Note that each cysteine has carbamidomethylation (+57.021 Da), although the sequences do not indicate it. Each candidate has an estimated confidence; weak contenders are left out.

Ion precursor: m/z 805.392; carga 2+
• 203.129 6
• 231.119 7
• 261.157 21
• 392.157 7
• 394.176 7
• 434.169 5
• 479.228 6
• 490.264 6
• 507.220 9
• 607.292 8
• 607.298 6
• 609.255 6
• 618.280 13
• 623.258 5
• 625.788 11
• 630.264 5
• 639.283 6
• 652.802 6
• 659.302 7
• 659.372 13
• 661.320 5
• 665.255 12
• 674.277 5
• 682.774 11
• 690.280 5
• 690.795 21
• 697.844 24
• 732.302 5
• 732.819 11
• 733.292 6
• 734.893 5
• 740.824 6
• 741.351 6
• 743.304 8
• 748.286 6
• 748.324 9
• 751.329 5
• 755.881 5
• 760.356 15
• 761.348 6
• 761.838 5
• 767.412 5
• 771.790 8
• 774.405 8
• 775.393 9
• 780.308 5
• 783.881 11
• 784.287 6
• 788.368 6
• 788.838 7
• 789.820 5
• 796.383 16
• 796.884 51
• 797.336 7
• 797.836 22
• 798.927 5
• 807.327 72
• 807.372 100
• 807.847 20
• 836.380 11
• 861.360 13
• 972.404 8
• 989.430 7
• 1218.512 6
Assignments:
- y2 +NK, 261.157
- y6, 659.372
- y7 +D, 774.405
- y12²⁺, 697.844
- b4, 507.220
- b7 +NSK, 836.380
- b11²⁺, 625.788
- b6-H2O, 690.280
- a4, 479.228
- p-H2O²⁺, 796.383
- p-NH3²⁺, 796.884
Rank 1: TNYQNSKDGEIVNK (highly likely, 90%)
Elemental formula: C67H108N20O26
Calculated mass: 1608.7744 Da
Bonds covered: 6 of 13
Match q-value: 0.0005
Neutral mass: 1608.769 Da
Order not shown by the fragments: T1-N2, Y3-Q4, N5-K7, G9-I11, N13-K14

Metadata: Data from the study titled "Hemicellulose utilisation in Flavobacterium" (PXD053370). Source organism: Flavobacterium sp. F52. Sample details: strain: DSM2064 (UW101); material: whole cells; medium: minimal A medium with xyloglucan. Protein digestion was performed with trypsin. Measured on Orbitrap Fusion.